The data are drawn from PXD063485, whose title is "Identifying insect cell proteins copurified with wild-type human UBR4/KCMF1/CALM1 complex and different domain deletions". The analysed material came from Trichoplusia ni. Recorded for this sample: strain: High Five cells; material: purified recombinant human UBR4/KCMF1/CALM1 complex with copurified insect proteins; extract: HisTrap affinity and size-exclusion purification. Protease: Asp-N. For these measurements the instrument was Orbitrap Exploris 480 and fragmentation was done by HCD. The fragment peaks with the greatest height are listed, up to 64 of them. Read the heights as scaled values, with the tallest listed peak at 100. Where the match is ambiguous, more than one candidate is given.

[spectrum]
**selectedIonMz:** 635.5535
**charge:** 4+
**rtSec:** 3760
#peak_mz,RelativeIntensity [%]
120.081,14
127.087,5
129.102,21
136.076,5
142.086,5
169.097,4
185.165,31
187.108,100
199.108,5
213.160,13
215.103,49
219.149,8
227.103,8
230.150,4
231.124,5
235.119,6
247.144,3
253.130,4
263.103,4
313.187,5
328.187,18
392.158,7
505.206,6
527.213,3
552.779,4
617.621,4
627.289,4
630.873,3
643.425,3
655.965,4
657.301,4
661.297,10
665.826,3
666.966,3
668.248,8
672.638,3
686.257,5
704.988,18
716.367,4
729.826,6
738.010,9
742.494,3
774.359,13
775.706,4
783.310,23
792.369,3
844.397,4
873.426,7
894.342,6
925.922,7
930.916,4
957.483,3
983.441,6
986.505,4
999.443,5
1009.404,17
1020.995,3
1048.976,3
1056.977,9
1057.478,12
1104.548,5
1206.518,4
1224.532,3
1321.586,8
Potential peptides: {"DVLVFDYTKHPSKPEPSGEC(+57.02)HP": "99%"}
Molecular formula: C113H167N29O36S; Theoretical neutral mass: 2538.1849 Da; Precursor error: -0.0 ppm; Share of listed intensity explained: 78%; Bond coverage: 13 of 21; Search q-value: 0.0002; From protein: Probable histone-binding protein Caf1 (LOC113509042, A0A7E5X604); Measured neutral mass: 2538.185 Da
Peak identities:
187.108: a2
215.103: b2
185.165: int(VL-CO)
783.310: y7
328.187: b3
704.988: y18+++
1009.404: y9
120.081: imm(F)
213.160: int(VL)
1057.478: y18++ iso1
661.297: y12++
1056.977: y18++
738.010: y19+++
219.149: int(VF-CO)
1321.586: y12
668.248: y6-H2O
227.103: int(PE)
392.158: y7++
925.922: y16++
505.206: y9++
983.441: y17++
894.342: y8-H2O
235.119: y2-H2O
729.826: y13++
136.076: imm(Y)
686.257: y6
313.187: int(PSK)
199.108: int(PE-CO)
655.965: y17+++
230.150: int(TK)
1206.518: y11-H2O
844.397: y15++
617.621: y16+++
263.103: int(FD)
253.130: y2
775.706: y20+++
527.213: int(FDYT)
247.144: int(VF)
1224.532: y11